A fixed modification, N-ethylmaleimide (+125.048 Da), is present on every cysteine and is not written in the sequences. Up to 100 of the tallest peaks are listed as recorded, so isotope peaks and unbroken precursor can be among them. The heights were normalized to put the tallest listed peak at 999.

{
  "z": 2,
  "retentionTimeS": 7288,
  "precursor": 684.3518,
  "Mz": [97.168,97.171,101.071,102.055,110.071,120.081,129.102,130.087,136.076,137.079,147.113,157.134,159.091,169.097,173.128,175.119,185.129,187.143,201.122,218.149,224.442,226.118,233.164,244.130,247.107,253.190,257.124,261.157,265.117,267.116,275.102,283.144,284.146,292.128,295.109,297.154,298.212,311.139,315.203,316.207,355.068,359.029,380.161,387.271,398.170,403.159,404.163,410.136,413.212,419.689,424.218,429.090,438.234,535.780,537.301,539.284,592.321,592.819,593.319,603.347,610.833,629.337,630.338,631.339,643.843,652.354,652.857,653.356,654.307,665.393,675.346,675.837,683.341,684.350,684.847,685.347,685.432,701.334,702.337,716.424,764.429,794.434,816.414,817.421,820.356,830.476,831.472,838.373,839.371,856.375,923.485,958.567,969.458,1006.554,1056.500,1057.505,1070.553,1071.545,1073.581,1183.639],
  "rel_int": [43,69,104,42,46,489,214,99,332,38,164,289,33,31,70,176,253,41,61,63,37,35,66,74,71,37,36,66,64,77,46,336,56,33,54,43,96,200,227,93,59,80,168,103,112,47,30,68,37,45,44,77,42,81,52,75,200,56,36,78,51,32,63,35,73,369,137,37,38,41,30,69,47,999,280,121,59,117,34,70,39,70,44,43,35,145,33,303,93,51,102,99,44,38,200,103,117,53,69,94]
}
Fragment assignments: [(175.119, "y1+ +R"), (387.271, "y3+ +LV"), (603.347, "y5+ +TD"), (716.424, "y6+ +L"), (830.476, "y7+ +N"), (958.567, "y8+ +K"), (1073.581, "y9+ +D"), (537.301, "y9++"), (610.833, "y10++ +F"), (295.109, "b2+ +M[Oxidation]F"), (410.136, "b3+ +D"), (267.116, "a2+"), (652.354, "prec-CH4SO++"), (675.346, "prec-H2O++"), (675.837, "prec-NH3++"), (684.350, "prec++"), (120.081, "F immonium"), (652.857, "prec-CH4SO++ isotope"), (653.356, "prec-CH4SO++ 2nd isotope"), (684.847, "prec++ isotope"), (685.347, "prec++ 2nd isotope"), (831.472, "y7+ isotope")]
Interpretation: M[Oxidation]FDKNLTDLVR
Estimated probability: 0.99
Could also be: nothing close
Calculated monoisotopic mass: 1366.6915 Da; Precursor error: -1.8 ppm; Share of listed intensity explained: 35%; Cleavages seen: 8 of 10; Measured neutral mass: 1366.689 Da; Order not shown by the fragments: T7-D8, L9-V10

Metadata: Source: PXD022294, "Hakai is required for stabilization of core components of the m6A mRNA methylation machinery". This sample is of Drosophila melanogaster origin. Conditions of this sample: strain: S2R+; material: cells; genotype: control knockdown (lacZ dsRNA). Digestion enzyme: trypsin. The instrument in this experiment was Q Exactive Plus; ions were fragmented by HCD.